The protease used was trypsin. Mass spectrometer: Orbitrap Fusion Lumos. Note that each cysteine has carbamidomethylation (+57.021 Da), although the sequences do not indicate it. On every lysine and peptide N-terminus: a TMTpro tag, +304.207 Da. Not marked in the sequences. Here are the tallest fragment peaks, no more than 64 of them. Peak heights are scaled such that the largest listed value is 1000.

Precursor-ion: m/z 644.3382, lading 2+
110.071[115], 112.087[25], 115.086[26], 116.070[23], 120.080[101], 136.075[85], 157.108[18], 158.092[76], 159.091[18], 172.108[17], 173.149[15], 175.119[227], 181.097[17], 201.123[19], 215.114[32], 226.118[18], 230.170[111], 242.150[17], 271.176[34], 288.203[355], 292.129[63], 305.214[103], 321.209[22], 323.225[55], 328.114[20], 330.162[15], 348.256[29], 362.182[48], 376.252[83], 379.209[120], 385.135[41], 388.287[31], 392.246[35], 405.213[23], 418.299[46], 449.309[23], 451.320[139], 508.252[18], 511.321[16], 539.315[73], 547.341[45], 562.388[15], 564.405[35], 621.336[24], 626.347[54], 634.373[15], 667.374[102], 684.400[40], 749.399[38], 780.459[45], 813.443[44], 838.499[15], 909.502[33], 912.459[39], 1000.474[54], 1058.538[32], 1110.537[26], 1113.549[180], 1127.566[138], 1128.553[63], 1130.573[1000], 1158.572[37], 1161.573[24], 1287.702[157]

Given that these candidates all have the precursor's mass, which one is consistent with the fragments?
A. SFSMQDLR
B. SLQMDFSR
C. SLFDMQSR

A - SFSMQDLR. Looking at matched b and y ions, we get 7 for A, 3 for B and 3 for C.

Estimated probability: 95%
Fragment matches: Imm-R-NH3 = 112.087 | Imm-F = 120.080 | y1-H2O = 157.108 | y1-NH3 = 158.092 | y1 = 175.119 | y2-NH3 = 271.176 | y2 = 288.203 | whole tag = 305.214 | b1 = 392.246 | a2 = 511.321 | b2 = 539.315 | b3 = 626.347 | b6 = 1000.474 | b7 = 1113.549